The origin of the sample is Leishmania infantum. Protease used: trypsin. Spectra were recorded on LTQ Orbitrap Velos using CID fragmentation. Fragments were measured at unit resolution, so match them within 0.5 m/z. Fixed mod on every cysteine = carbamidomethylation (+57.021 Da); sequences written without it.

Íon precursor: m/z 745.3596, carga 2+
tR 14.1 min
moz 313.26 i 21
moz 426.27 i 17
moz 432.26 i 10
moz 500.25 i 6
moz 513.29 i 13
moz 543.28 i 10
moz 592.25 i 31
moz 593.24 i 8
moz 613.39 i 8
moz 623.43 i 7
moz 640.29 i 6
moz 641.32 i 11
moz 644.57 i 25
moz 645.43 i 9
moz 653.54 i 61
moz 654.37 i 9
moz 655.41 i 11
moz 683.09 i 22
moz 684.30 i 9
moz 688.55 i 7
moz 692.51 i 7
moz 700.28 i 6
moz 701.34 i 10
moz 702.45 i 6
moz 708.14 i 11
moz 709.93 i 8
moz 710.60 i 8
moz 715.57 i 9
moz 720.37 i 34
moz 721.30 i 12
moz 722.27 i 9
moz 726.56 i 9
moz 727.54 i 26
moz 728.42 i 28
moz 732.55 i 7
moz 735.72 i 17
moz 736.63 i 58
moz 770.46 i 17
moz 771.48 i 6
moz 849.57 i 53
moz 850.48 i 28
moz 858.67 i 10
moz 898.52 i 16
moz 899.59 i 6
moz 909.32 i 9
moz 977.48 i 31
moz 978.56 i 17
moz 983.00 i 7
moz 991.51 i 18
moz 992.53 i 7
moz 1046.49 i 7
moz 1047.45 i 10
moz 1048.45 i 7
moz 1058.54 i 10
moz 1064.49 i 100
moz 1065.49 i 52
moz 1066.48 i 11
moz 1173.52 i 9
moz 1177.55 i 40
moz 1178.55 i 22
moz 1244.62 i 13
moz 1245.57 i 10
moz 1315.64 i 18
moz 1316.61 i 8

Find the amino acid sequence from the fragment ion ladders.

The neutral mass calculated from the precursor m/z 745.3596 and charge 2+ is 1488.705 Da.

Reading from the C-terminal end, the y series starts at water plus a proton (19.018):
y(n) 432.26: +413.24 = a gap (residues unknown)
y(n) 592.25: +159.99 = C(+57.02)
y(n) 720.37: +128.12 = K/Q
y(n) 849.57: +129.20 = E
y(n) 977.48: +127.91 = K/Q
y(n) 1064.49: +87.01 = S
y(n) 1177.55: +113.06 = L/I
From the final y ion to the full peptide (MH+): 312.16 = perhaps R + R

b series, read from the N-terminus, starting from a proton (1.007):
b(n) 313.26: +312.25 = perhaps R + R
b(n) 426.27: +113.01 = L/I
b(n) 513.29: +87.02 = S
b(n) 641.32: +128.03 = K/Q
b(n) 770.46: +129.14 = E
b(n) 898.52: +128.06 = K/Q
b(n) 1058.54: +160.02 = C(+57.02)
b(n) 1173.52: +114.98 = D
b(n) 1244.62: +71.10 = A
b(n) 1315.64: +71.02 = A
What is left from the last b ion to MH+ less water: 156.06 = R

The steps fix {312.25}LS(K/Q)E(K/Q)CDAAR, where a mass stands for residues that they leave open. Mass does not tell L from I, so L stands for either.

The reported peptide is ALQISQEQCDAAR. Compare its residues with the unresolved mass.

312.25 Da is ALQ, whose residues add up to 312.180.
Calculated mass 1488.699 Da; observed 1488.705 Da.

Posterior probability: 99%
Labelled peaks:
313.26: b3
426.27: b4
432.26: y4
513.29: b5
592.25: y5
593.24: y5 13C
613.39: a6
623.43: b6-H2O
641.32: b6
653.54: y11(2+)
709.93: y12(2+)
720.37: y6
721.30: y6 13C
736.63: precursor-H2O(2+)
770.46: b7
771.48: b7 13C
849.57: y7
850.48: y7 13C
898.52: b8
899.59: b8 13C
977.48: y8
978.56: y8 13C
1046.49: y9-H2O
1047.45: y9-NH3
1048.45: y9-NH3 13C
1058.54: b9
1064.49: y9
1065.49: y9 13C
1173.52: b10
1177.55: y10
1178.55: y10 13C
1244.62: b11
1245.57: b11 13C
1315.64: b12
1316.61: b12 13C